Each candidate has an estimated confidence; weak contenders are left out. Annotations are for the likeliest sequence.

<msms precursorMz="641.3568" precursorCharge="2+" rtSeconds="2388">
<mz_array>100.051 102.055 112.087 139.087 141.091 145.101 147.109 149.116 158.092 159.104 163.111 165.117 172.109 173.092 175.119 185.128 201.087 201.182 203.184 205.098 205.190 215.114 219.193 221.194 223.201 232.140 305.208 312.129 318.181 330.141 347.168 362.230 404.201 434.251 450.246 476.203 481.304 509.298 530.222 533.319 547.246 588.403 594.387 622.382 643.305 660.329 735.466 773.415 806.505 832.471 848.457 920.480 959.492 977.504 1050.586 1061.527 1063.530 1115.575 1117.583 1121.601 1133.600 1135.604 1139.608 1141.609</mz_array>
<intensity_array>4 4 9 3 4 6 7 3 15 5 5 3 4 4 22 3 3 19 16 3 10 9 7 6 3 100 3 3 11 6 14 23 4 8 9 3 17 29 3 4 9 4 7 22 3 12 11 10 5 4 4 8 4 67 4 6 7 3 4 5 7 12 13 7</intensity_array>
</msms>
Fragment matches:
232.14 y2
509.30 b2
362.23 b1
622.38 b3
175.12 y1
481.30 a2
158.09 y1-NH3
347.17 y3
660.33 y6
735.47 b4
773.42 y7
215.11 y2-NH3
547.25 y5
112.09 immonium R-NH3
920.48 y8
594.39 a3
330.14 y3-NH3
806.51 b5
173.09 internal AE-CO
102.06 immonium E
1050.59 b7
530.22 y5-NH3
185.13 internal LA
201.09 internal AE
476.20 y4
643.31 y6-NH3
Proposed peptide: [+304.2054]-GFILAEDGR (very high)
Mods: an iTRAQ 8-plex tag on the N-terminus
Molecular formula: C50[13C]7H92N15[15N]O17
Precursor mass error: -3.2 ppm
Share of listed intensity explained: 55%
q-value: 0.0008
Protein: Matrilin-2 (MATN2, A0A8C2P6P1)
Residues: 638-646
Taxon: Capra hircus
Precursor neutral mass: 1280.699 Da
Residues whose order the peaks leave open: none

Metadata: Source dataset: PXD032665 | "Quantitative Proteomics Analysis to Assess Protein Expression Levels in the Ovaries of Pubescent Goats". Biological source: Capra hircus. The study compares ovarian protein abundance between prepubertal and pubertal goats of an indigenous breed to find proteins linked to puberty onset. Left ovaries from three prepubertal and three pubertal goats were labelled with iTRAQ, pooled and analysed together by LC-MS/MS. Sample conditions: strain: Anhui white goat; material: ovary; itraq mix: prepubertal and pubertal ovaries. The proteins underwent trypsin digestion. Note that the instrument was Q Exactive HF.